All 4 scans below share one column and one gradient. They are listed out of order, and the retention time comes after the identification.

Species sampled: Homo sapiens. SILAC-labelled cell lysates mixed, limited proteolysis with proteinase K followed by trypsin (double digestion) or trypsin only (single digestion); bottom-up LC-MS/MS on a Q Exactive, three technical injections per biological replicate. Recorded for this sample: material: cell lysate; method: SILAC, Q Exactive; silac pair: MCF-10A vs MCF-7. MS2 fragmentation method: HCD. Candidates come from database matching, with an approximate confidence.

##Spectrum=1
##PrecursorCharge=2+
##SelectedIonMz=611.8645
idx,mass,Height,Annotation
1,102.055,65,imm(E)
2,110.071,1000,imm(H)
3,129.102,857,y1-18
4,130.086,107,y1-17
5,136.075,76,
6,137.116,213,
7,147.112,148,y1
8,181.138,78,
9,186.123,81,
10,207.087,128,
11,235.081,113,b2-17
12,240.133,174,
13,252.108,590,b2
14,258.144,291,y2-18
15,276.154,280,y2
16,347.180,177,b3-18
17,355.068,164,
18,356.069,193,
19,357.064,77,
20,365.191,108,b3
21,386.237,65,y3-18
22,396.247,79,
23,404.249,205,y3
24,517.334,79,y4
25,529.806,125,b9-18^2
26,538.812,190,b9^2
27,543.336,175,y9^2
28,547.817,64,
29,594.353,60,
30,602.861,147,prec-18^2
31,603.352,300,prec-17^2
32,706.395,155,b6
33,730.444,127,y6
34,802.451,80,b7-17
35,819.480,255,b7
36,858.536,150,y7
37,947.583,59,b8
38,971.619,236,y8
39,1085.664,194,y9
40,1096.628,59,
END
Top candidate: HNLKNVIKEK (0.99)
Eluted at 18.3 min

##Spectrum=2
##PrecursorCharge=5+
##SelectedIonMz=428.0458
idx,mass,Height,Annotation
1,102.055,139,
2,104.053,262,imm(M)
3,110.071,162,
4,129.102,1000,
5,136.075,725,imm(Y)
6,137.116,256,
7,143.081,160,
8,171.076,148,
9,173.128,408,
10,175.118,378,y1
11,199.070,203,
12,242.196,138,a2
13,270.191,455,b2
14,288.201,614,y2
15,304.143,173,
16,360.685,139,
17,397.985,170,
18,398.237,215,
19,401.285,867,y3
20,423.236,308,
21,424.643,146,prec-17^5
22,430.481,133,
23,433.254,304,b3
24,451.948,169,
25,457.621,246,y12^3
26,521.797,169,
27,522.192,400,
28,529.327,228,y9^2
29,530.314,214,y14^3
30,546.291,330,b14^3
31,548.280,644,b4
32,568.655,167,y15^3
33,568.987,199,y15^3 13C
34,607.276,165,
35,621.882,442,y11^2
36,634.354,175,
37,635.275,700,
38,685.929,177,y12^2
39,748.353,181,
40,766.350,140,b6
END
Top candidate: RLYDSMKGKGTRDKVLIR (0.99)
Eluted at 25.8 min

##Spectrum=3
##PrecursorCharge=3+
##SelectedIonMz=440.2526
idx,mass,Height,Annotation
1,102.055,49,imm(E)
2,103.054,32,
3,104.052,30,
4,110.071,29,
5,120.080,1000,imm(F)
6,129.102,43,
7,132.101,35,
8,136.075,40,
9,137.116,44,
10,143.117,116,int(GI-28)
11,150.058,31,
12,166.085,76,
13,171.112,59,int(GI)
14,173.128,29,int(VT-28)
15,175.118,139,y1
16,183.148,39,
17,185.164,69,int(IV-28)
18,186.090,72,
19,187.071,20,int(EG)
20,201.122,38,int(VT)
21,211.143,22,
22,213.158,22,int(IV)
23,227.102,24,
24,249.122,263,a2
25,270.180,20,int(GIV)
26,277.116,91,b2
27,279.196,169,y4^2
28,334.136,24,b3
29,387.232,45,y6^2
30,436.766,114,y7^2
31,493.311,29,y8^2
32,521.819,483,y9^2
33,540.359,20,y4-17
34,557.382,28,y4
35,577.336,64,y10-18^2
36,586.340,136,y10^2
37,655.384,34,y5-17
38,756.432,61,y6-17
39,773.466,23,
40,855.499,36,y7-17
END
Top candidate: FEGIVTDLIRR (0.99)
Eluted at 52.4 min

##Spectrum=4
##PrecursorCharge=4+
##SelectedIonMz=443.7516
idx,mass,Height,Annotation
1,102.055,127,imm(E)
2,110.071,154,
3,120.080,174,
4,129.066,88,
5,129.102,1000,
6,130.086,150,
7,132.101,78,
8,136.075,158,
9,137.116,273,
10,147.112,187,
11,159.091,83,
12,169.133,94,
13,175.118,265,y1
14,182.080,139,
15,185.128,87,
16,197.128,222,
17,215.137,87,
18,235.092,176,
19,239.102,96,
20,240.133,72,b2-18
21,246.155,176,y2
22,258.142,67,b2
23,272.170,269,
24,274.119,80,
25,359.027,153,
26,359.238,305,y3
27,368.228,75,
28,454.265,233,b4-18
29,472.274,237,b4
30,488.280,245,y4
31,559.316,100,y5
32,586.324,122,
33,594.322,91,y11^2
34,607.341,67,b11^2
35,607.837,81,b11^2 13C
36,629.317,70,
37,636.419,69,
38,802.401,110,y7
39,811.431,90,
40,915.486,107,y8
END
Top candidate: KELTIGSKLQDAEIAR (0.99)
Eluted at 36.7 min